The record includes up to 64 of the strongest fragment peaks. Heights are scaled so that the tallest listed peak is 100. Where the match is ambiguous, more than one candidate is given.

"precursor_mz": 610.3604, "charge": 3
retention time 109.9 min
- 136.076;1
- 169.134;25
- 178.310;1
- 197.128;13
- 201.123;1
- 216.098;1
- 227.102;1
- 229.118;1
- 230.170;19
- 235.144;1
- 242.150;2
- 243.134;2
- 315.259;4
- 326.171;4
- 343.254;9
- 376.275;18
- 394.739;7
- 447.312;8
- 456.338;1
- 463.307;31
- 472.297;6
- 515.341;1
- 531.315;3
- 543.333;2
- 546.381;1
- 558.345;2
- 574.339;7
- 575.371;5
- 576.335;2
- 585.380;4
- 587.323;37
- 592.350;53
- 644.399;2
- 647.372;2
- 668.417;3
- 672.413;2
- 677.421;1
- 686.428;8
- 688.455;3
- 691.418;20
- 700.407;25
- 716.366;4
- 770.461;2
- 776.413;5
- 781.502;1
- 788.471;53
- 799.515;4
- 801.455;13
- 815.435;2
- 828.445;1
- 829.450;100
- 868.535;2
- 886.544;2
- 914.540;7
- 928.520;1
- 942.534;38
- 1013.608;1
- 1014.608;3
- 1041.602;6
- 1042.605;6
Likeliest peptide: (+229.16)-IEDLELVPVESK(+229.16) (near certain, 99%)
Elemental formula: C77[13C]8H143N15[15N]2O26
Theoretical neutral mass: 1828.0599 Da
Precursor error: -0.3 ppm
Bonds covered: 11 of 11
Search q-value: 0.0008
Taxon: Mus musculus
Observed mass: 1828.059 Da
Residues the ladder does not order: none
Identified fragments: 829.450 [b5], 592.350 [y3], 788.471 [y5], 942.534 [b6], 587.323 [b3], 463.307 [y2], 169.134 [int. VP-CO], 700.407 [b4], 691.418 [y4], 230.170 [intact tag], 376.275 [y1], 197.128 [int. VP], 801.455 [a5], 343.254 [b1], 394.739 [y5 2+], 914.540 [a6], 574.339 [y3-H2O], 1042.605 [b7 iso1], 1041.602 [b7], 472.297 [b2], 326.171 [int. PVE], 315.259 [a1], 243.134 [int. LE], 672.413 [a4], 770.461 [y5-H2O], 1013.608 [a7], 229.118 [int. DL], 201.123 [int. DL-CO]

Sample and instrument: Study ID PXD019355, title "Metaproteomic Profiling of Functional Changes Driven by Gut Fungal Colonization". Sample origin: Mus musculus. Cleaved with trypsin. Note that the data were acquired on Orbitrap Fusion Lumos with HCD fragmentation.